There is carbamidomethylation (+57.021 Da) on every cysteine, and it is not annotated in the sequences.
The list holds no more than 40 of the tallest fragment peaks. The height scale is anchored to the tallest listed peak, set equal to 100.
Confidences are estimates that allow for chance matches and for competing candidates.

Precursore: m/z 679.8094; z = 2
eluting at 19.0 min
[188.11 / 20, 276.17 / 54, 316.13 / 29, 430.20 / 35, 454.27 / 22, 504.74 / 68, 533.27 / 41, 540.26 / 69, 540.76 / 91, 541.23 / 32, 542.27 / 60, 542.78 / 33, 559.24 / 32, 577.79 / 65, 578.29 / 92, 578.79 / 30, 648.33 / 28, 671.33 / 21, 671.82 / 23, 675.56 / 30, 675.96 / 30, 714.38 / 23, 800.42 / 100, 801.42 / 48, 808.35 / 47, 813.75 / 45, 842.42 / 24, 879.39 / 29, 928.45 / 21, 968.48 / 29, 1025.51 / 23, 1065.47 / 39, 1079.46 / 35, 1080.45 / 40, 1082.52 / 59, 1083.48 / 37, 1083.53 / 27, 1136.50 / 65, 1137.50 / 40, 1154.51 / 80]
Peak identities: 276.17 y2+ +AW; 800.42 y7+; 928.45 y8+ +Q; 1025.51 y9+ +P; 1082.52 y10+ +G; 559.24 b5+; 1083.53 b10+; 1154.51 b11+ +A; 577.79 b11++; 188.11 y1-NH3+; 316.13 b3-H2O+; 1136.50 b11-H2O+; 1065.47 b10-H2O+ or y10-NH3+; 801.42 y7+ M+1; 1137.50 b11-H2O+ M+1
Proposed peptides:
  EM[+15.9949]GPQPRAEAAW (confidence 0.99)
Formula: C58H87N17O19S
Error: -3.1 ppm
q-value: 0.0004
Source protein: S-arrestin (SAG, P10523)
Protein's organism: Homo sapiens
Neutral mass: 1357.604 Da

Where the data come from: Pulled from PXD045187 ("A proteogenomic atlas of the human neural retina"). The sample derives from Homo sapiens. Sample details: material: neural retina; clinical group: healthy (no visual impairment). Proteins were digested with chymotrypsin. Which instrument? timsTOF Pro 2. Fragment masses are of low resolution, good to about 0.5 m/z.